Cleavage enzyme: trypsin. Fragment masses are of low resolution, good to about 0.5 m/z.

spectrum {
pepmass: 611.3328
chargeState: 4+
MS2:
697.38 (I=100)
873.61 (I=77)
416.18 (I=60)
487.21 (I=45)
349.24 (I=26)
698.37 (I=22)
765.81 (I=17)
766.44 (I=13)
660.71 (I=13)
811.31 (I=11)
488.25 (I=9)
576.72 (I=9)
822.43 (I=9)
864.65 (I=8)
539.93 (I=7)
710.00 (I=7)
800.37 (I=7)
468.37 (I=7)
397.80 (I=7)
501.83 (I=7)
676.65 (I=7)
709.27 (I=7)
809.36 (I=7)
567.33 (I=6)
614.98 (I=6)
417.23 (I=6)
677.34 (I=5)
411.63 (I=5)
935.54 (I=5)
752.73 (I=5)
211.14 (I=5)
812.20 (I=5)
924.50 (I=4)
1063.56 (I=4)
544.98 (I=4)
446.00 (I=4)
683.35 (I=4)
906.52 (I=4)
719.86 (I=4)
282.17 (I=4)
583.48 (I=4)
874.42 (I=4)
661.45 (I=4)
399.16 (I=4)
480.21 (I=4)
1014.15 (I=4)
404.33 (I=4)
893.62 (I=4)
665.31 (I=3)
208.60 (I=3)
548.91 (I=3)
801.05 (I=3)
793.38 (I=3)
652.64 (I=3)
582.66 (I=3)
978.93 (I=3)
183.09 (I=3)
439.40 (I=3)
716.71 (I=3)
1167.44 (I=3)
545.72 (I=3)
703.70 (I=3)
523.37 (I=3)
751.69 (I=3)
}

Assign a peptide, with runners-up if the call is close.
- GLSEHNALLQKEPLSQPLAPGSR	confident

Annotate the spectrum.
y4 416.18
y4 2+ 208.60
y5 487.21
y7 697.38
y7 2+ 349.24
y15 2+ 811.31
b7 709.27
b8 822.43
b8 2+ 411.63
b9 935.54
b10 1063.56
b12 2+ 660.71
b14 2+ 765.81
b15 2+ 809.36
b16 2+ 873.61
b19 2+ 1014.15
y4-NH3 399.16
b16-H2O 2+ 864.65
b16-H2O 3+ 576.72
y4 isotope 417.23
y5 isotope 488.25
y7 isotope 698.37

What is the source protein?
Voltage-dependent N-type calcium channel subunit alpha-1B (Cacna1b, O55017, Mus musculus), residues 2219 to 2241.

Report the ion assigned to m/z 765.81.
Identity of m/z 765.81: b14 2+ - the first 14 residues (GLSEHNALLQKEPL), charge 2+.

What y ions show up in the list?
y4, y5, y7 and y15.